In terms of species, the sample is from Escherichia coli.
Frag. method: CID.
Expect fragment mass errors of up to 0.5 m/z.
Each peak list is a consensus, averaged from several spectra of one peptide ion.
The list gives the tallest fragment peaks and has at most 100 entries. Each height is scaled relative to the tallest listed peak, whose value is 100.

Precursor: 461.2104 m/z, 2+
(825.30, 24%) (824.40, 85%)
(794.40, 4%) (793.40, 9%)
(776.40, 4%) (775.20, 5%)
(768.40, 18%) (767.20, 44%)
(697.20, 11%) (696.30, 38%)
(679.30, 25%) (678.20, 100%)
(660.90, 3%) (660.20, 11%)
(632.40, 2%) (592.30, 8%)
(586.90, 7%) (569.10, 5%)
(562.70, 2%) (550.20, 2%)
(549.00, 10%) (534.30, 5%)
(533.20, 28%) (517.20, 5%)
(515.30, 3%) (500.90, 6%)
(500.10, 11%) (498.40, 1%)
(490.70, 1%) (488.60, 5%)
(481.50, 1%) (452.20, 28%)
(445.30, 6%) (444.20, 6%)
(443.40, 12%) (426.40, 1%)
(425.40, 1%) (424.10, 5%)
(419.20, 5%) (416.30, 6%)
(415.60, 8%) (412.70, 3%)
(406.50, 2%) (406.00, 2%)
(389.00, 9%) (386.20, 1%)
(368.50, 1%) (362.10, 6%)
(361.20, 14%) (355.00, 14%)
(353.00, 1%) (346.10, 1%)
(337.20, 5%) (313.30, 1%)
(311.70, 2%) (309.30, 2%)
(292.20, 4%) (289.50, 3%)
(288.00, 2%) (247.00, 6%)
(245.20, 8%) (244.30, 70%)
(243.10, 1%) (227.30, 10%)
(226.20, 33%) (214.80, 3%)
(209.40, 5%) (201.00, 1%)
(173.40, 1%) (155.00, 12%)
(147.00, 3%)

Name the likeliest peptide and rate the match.
PGAYC(cam)EPK (confidence 99%)

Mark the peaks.
y1 at 147.00; y2 at 244.30; y4 at 533.20; y5 at 696.30; y6 at 767.20; y7 at 824.40; y7(2+) at 412.70; b2 at 155.00; b4 at 389.00; b5 at 549.00; b6 at 678.20; b7 at 775.20; y4-H2O at 515.30; b6-H2O at 660.20; a4 at 361.20; b3 or y2-H2O at 226.20; parent-H2O(2+) at 452.20; y4 13C at 534.30; b6 13C at 679.30; y5 13C at 697.20; y7 13C at 825.30